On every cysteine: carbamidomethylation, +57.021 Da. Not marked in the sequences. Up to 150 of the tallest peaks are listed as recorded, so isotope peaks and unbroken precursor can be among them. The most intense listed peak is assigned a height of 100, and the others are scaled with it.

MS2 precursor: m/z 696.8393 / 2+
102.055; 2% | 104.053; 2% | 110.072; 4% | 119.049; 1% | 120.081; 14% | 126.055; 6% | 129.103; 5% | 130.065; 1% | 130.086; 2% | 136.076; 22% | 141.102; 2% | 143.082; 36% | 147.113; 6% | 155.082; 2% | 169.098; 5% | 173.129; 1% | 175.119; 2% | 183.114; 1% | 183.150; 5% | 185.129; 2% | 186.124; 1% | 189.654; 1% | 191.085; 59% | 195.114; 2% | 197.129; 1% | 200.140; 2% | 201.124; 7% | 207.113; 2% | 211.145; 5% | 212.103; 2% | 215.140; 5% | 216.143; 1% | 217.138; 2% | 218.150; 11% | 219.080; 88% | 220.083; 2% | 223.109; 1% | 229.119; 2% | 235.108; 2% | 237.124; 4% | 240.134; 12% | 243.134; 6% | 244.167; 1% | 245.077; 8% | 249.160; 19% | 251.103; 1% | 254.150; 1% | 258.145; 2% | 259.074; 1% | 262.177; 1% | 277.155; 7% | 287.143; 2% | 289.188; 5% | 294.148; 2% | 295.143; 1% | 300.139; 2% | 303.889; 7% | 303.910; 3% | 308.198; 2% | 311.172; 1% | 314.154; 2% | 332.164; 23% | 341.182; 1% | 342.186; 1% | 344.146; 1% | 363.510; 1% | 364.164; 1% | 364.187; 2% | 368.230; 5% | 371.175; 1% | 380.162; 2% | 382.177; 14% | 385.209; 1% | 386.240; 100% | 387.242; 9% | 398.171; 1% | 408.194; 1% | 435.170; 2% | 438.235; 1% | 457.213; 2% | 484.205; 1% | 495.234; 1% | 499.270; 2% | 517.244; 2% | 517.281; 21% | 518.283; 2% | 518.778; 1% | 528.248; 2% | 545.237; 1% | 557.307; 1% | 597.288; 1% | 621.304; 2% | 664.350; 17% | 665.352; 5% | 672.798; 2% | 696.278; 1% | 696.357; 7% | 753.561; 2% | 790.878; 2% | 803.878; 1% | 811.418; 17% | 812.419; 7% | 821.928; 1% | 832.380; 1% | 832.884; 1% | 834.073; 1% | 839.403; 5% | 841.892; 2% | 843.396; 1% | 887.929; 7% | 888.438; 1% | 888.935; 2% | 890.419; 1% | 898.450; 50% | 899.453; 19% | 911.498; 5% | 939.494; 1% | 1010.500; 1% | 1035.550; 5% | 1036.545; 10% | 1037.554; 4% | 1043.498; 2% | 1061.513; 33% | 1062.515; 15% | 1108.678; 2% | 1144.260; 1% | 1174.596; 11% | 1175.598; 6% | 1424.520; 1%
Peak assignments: 147.113 = y1 +K; 218.150 = y2 +A; 289.188 = y3 +A; 386.240 = y4 +P; 517.281 = y5 +M; 664.350 = y6 +F; 811.418 = y7 +F; 898.450 = y8 +S; 1061.513 = y9 +Y; 1174.596 = y10 +L; 219.080 = b2 +SM; 332.164 = b3 +L; 129.103 = y1-H2O; 130.086 = y1-NH3; 200.140 = y2-H2O; 201.124 = y2-NH3; 368.230 = y4-H2O; 1043.498 = y9-H2O; 314.154 = b3-H2O; 191.085 = a2; 141.102 = int PA-CO; 143.082 = int AA; 169.098 = int PA; 207.113 = int SF-CO; 223.109 = int YS-CO; 235.108 = int SF; 240.134 = int PAA; 249.160 = int LY-CO; 251.103 = int YS; 277.155 = int LY; 295.143 = int FF; 300.139 = int MPA; 364.164 = int SFF-H2O; 364.187 = int LYS; 371.175 = int MPAA; 380.162 = int YSF-H2O; 382.177 = int SFF; 398.171 = int YSF; 408.194 = int MLY; 545.237 = int YSFF; 104.053 = imm M; 120.081 = imm F; 136.076 = imm Y; 220.083 = b2 iso1; 387.242 = y4 iso1; 518.283 = y5 iso1; 665.352 = y6 iso1; 812.419 = y7 iso1; 899.453 = y8 iso1; 1062.515 = y9 iso1; 1175.598 = y10 iso1
Peptide candidates:
- SMLYSFFMPAAK 0.99
Chemical formula: C66H97N13O16S2
Calculated monoisotopic mass: 1391.6618 Da
Mass error: +1.6 ppm
Bonds covered: 10 of 11
Protein's organism: Homo sapiens
Observed mass: 1391.664 Da
Residues the ladder does not order: S1-M2

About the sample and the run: The sample was obtained from Homo sapiens. Conditions of this sample: material: stimulated saliva; extract: LysC and trypsin digest; method: nano-LC C18 reversed phase, Q Exactive HF, top12 DDA HCD. The data were collected using HCD fragmentation.